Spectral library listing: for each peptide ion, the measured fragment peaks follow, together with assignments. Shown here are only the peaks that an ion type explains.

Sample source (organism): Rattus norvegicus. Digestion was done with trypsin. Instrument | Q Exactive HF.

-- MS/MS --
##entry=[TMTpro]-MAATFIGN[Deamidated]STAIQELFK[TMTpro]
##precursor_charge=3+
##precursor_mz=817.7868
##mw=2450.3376
# m/e | Relative intensity | Annotation
120.081 | 39 | F immonium
157.134 | 3 | internal AI-CO
173.056 | 2 | internal GN[Deamidated]
173.092 | 3 | internal AT
185.128 | 2 | internal AI
230.113 | 3 | internal QE-CO
240.098 | 3 | internal QE-H2O
242.150 | 7 | internal IQ
258.109 | 12 | internal QE
260.088 | 2 | internal GN[Deamidated]S
286.140 | 2 | internal IGN[Deamidated]
305.214 | 6 | whole tag
353.182 | 2 | internal IQE-H2O
371.193 | 8 | internal IQE
373.172 | 2 | internal IGN[Deamidated]S
436.255 | 10 | b1
442.230 | 2 | internal AIQE
451.320 | 60 | y1
507.292 | 9 | b2
578.329 | 20 | b3
598.389 | 80 | y2
661.366 | 24 | b4-H2O
679.377 | 48 | b4
711.473 | 38 | y3
798.451 | 9 | a5
808.435 | 37 | b5-H2O
822.505 | 5 | y4-H2O
826.445 | 100 | b5
840.515 | 31 | y4
911.535 | 5 | a6
921.519 | 2 | b6-H2O
939.529 | 81 | b6
950.564 | 8 | y5-H2O
951.549 | 14 | y5-NH3
968.574 | 27 | y5
996.551 | 34 | b7
1081.660 | 9 | y6
1111.578 | 17 | b8
1152.696 | 3 | y7
1170.618 | 2 | a9
1180.599 | 3 | b9-H2O
1198.610 | 12 | b9
1253.746 | 2 | y8
1281.649 | 7 | b10-H2O
1299.657 | 6 | b10
1342.699 | 2 | a11
1352.686 | 11 | b11-H2O
1370.695 | 14 | b11
1483.780 | 7 | b12
1512.822 | 2 | y11
1740.875 | 3 | b14
Probability: 99%

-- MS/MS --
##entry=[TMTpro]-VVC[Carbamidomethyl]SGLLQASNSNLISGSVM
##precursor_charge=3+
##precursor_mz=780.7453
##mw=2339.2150
# m/e | Relative intensity | Annotation
143.118 | 2 | internal GL-CO
145.061 | 3 | internal SG
150.058 | 11 | y1
159.113 | 4 | internal SV-CO
171.113 | 2 | internal GL
187.108 | 3 | internal SV
199.181 | 2 | internal LL-CO
200.103 | 2 | internal QA
200.140 | 1 | internal NL-CO
201.123 | 3 | internal IS
202.082 | 7 | internal SN
214.082 | 7 | internal SGS-H2O
227.176 | 2 | internal LL
228.134 | 2 | internal NL
232.093 | 4 | internal SGS
240.134 | 1 | internal SGL-H2O
242.150 | 8 | internal LQ
249.127 | 9 | y2
258.145 | 2 | internal SGL
305.214 | 3 | whole tag
315.167 | 4 | internal SNL
316.125 | 2 | internal NSN
331.162 | 3 | internal SGSV
376.288 | 3 | a1
403.158 | 1 | internal SNSN
404.283 | 20 | b1
429.209 | 3 | internal NSNL
480.208 | 3 | y5
503.351 | 20 | b2
663.381 | 16 | b3
750.414 | 10 | b4
789.424 | 20 | b5-H2O
807.435 | 94 | b5
892.523 | 19 | a6
920.519 | 100 | b6
1005.609 | 3 | a7
1033.603 | 50 | b7
1133.665 | 2 | a8
1161.662 | 26 | b8
1232.699 | 30 | b9
1301.719 | 2 | b10-H2O
1319.730 | 5 | b10
1433.773 | 2 | b11
1502.795 | 3 | b12-H2O
1520.808 | 9 | b12
1616.847 | 5 | b13-H2O
1729.910 | 9 | b14-H2O
Probability: 99%

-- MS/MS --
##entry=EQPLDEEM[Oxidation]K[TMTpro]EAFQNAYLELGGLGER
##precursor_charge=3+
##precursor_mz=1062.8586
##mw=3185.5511
# m/e | Relative intensity | Annotation
120.081 | 12 | F immonium
136.076 | 13 | Y immonium
175.119 | 21 | y1
183.149 | 31 | internal PL-CO
211.144 | 12 | internal PL
240.098 | 31 | b2-H2O
241.082 | 12 | b2-NH3
258.109 | 36 | b2
276.134 | 5 | internal FQ
305.215 | 11 | whole tag
326.171 | 55 | internal PLD
337.151 | 12 | b3-H2O
361.183 | 11 | y3
455.214 | 22 | internal PLDE
531.289 | 13 | y5
562.353 | 6 | internal K[TMTpro]E
584.257 | 17 | internal PLDEE
588.310 | 49 | y6
633.389 | 7 | internal K[TMTpro]EA
701.395 | 56 | y7
709.389 | 9 | internal EM[Oxidation]K[TMTpro]
731.292 | 6 | internal PLDEEM[Oxidation]
812.427 | 6 | y8-H2O
830.437 | 68 | y8
838.430 | 12 | internal EEM[Oxidation]K[TMTpro]
943.521 | 80 | y9
1106.585 | 100 | y10
1177.622 | 67 | y11
1274.635 | 11 | y12-NH3
1291.663 | 89 | y12
1402.695 | 28 | b9-H2O
1419.723 | 57 | y13
1531.740 | 9 | b10-H2O
1566.792 | 63 | y14
1602.765 | 8 | b11-H2O
1620.783 | 5 | b11
1620.798 | 7 | y15-NH3
1637.828 | 40 | y15
1749.847 | 6 | b12-H2O
1766.869 | 20 | y16
2199.176 | 28 | y17
2282.211 | 19 | y18-CH4SO
2328.185 | 5 | y18-H2O
2346.212 | 12 | y18
2411.253 | 16 | y19-CH4SO
2475.253 | 8 | y19
2540.298 | 20 | y20-CH4SO
2586.268 | 5 | y20-H2O
2655.324 | 30 | y21-CH4SO
2701.302 | 7 | y21-H2O
2719.323 | 18 | y21
2832.410 | 7 | y22
2865.461 | 61 | y23-CH4SO
2911.438 | 13 | y23-H2O
2929.459 | 39 | y23
Probability: 99%

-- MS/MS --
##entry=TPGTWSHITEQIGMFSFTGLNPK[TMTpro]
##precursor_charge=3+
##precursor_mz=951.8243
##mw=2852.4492
# m/e | Relative intensity | Annotation
110.071 | 2 | H immonium
120.081 | 18 | F immonium
159.077 | 1 | internal GT
159.092 | 1 | W immonium
171.113 | 3 | a2
199.108 | 2 | b2
207.113 | 3 | internal FS-CO
228.134 | 2 | a3
235.108 | 3 | internal FS
249.123 | 2 | internal FT
256.129 | 2 | b3
272.161 | 1 | internal TGL
288.134 | 2 | internal TW
305.215 | 4 | whole tag
306.145 | 1 | internal FTG
318.145 | 2 | internal SFT-H2O
336.155 | 1 | internal SFT
357.176 | 2 | b4
359.156 | 2 | internal TEQ
375.167 | 2 | internal TWS
386.203 | 2 | internal TGLN
393.176 | 2 | internal SFTG
451.320 | 19 | y1
548.373 | 100 | y2
644.406 | 2 | y3-H2O
645.389 | 3 | y3-NH3
662.416 | 23 | y3
666.300 | 2 | internal PGTWSH
749.336 | 4 | b7-H2O
767.347 | 5 | b7
775.500 | 5 | y4
832.522 | 16 | y5
852.438 | 2 | a8
862.417 | 3 | b8-H2O
880.432 | 12 | b8
887.419 | 1 | b16(2+)
916.543 | 1 | y6-NH3
933.570 | 10 | y6
963.469 | 3 | b9-H2O
981.480 | 6 | b9
1080.640 | 3 | y7
1092.511 | 5 | b10-H2O
1110.523 | 13 | b10
1149.651 | 1 | y8-H2O
1167.669 | 4 | y8
1210.586 | 7 | a11
1220.570 | 8 | b11-H2O
1238.581 | 36 | b11
1323.676 | 2 | a12
1333.653 | 2 | b12-H2O
1351.666 | 15 | b12
1380.691 | 2 | a13
1390.671 | 14 | b13-H2O
1408.687 | 30 | b13
1511.734 | 3 | a14
1521.715 | 4 | b14-H2O
1539.728 | 11 | b14
1658.798 | 1 | a15
1668.783 | 2 | b15-H2O
1686.797 | 4 | b15
1755.817 | 5 | b16-H2O
Probability: 99%

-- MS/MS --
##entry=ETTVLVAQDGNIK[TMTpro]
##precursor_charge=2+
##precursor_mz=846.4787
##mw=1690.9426
# m/e | Relative intensity | Annotation
173.128 | 9 | internal TV-CO
183.113 | 3 | internal TV-H2O
185.165 | 11 | internal VL-CO
200.103 | 5 | internal AQ
201.123 | 12 | internal TV
203.103 | 3 | a2
213.087 | 9 | b2-H2O
213.160 | 18 | internal VL
231.098 | 5 | b2
244.093 | 2 | internal QD
284.160 | 12 | internal TTV-H2O
296.197 | 5 | internal TVL-H2O
302.171 | 6 | internal TTV
305.215 | 12 | whole tag
312.228 | 4 | internal VLV
314.134 | 59 | b3-H2O
314.207 | 9 | internal TVL
332.145 | 23 | b3
403.219 | 11 | a4
413.203 | 64 | b4-H2O
415.255 | 7 | internal TTVL
431.214 | 30 | b4
451.320 | 99 | y1
481.263 | 6 | y6-NH3(2+)
516.302 | 9 | a5
526.287 | 27 | b5-H2O
544.298 | 20 | b5
564.404 | 34 | y2
625.355 | 11 | b6-H2O
643.367 | 3 | b6
661.419 | 3 | y3-NH3
678.447 | 14 | y3
696.394 | 2 | b7-H2O
718.442 | 3 | y4-NH3
735.469 | 67 | y4
832.484 | 4 | y5-H2O
833.471 | 5 | y5-NH3
850.495 | 61 | y5
960.541 | 9 | y6-H2O
961.528 | 23 | y6-NH3
978.554 | 39 | y6
1031.581 | 6 | y7-H2O
1032.565 | 15 | y7-NH3
1049.591 | 100 | y7
1130.648 | 3 | y8-H2O
1131.633 | 7 | y8-NH3
1148.659 | 39 | y8
1244.718 | 4 | y9-NH3
1261.744 | 21 | y9
Probability: 99%